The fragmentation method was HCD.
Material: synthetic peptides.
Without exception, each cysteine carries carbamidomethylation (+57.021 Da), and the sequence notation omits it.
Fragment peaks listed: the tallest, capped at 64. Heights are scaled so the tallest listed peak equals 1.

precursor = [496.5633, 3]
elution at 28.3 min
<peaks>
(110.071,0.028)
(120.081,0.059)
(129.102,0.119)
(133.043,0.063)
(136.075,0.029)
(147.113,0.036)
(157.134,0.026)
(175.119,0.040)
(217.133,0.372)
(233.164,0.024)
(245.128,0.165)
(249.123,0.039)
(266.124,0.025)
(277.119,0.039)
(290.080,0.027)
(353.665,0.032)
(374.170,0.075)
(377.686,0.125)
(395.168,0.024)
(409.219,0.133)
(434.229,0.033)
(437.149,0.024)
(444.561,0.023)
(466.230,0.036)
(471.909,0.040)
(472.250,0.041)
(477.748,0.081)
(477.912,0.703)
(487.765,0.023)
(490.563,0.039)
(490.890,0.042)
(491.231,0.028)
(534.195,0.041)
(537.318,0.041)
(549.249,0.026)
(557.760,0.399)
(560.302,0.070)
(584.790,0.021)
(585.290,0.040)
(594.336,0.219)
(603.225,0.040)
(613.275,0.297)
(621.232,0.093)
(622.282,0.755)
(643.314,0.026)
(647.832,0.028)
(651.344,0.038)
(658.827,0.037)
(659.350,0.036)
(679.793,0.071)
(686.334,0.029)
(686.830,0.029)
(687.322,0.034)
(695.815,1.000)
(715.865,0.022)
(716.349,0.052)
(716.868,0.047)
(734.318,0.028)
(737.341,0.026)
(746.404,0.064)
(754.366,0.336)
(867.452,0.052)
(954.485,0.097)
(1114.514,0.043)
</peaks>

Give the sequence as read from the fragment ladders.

Converting the precursor at m/z 496.5633 (3+) to neutral mass gives 1486.668 Da.

y series, C-terminal end first, starting from the mass of water plus a proton (19.018):
y1 175.119: +156.101 = R
y3 409.219: +234.100 = a gap consistent with A + Y, or F + S, or H + P
y4 537.318: +128.099 = K
y5 594.336: +57.018 = G
y6 754.366: +160.030 = C(+57.02)
y7 867.452: +113.086 = L/I
y8 954.485: +87.033 = S
y9 1114.514: +160.029 = C(+57.02)
What remains between the final y ion and the whole peptide (MH+)? 373.16 = residues left unassigned

The b series is read from the N-terminus and starts from a proton (1.007):
b2 245.128: +244.121 = a gap consistent with F + P, or L/I + M
b3 374.170: +129.042 = E
b5 621.232: +247.062 = a gap consistent with C(+57.02) + S
b6 734.318: +113.086 = L/I

Result: <244.121>ECSLCGK<234.100>R, incomplete where a mass is shown. I and L are not distinguished.

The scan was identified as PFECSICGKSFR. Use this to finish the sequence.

Gap 244.121 -> PF (244.121)
Gap 234.100 -> SF (234.100)
The whole peptide comes to 1486.670 Da, against 1486.668 measured.

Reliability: 99%
Fragment ions:
m/z 120.08: imm F
m/z 133.04: imm C(cam)
m/z 175.12: y1
m/z 217.13: a2
m/z 245.13: b2
m/z 249.12: internal FE-28
m/z 277.12: internal FE
m/z 290.08: internal EC
m/z 374.17: b3
m/z 377.69: y6^2
m/z 409.22: y3
m/z 434.23: y7^2
m/z 437.15: internal FEC
m/z 477.75: y8^2
m/z 490.56: prec-18^3
m/z 490.89: prec-17^3
m/z 537.32: y4
m/z 549.25: y9-17^2
m/z 557.76: y9^2
m/z 594.34: y5
m/z 603.23: b5-18
m/z 613.28: y10-18^2
m/z 621.23: b5
m/z 622.28: y10^2
m/z 695.82: y11^2
m/z 734.32: b6
m/z 737.34: y6-17
m/z 754.37: y6
m/z 867.45: y7
m/z 954.49: y8
m/z 1114.51: y9